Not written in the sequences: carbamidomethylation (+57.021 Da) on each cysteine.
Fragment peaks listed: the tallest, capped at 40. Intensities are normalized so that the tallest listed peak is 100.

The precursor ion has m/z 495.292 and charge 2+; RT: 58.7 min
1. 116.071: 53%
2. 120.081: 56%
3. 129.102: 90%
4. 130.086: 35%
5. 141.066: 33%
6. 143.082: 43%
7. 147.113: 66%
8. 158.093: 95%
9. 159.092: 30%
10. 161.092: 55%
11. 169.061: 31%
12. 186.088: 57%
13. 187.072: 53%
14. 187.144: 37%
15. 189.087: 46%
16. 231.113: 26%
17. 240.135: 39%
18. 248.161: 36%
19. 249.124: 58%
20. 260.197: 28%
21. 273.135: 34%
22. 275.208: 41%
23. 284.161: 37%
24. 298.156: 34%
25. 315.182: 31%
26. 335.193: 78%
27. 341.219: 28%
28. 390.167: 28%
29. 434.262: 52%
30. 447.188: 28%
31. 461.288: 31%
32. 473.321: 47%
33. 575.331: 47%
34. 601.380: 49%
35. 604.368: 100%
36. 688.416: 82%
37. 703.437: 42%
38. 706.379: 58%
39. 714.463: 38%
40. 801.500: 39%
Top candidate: STILNWKK
Est. probability: 0.99
Not ruled out: none
Molecular formula: C46H76N12O12
Matched intensity: 33%
Bond coverage: 6 of 7
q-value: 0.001
Taxon: Fusobacterium nucleatum
Order taken from the database: S1-T2
Peak annotations:
mz,ion
147.113,y1 +K
275.208,y2 +K
461.288,y3 +W
575.331,y4 +N
688.416,y5 +L
801.500,y6 +I
189.087,b2 +ST
129.102,y1-H2O
130.086,y1-NH3
284.161,b3-H2O
161.092,a2
341.219,internal ILN
159.092,immonium W
Probable second peptide in the scan: EGVVGIVSTK, 2+, precursor 494.79. Ions: b2 187.072, y2 248.161, y3 335.193, y4 434.262, y6 604.368, y7 703.437

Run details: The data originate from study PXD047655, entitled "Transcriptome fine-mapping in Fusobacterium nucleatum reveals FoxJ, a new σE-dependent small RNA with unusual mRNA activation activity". Taxonomy: Fusobacterium nucleatum subsp. nucleatum ATCC 23726. The sample: strain: ATCC 23726; material: cells; genome: NZ_CP028109.1. Cleaved with trypsin. Instrument used: Orbitrap Fusion. Fragmentation used: HCD.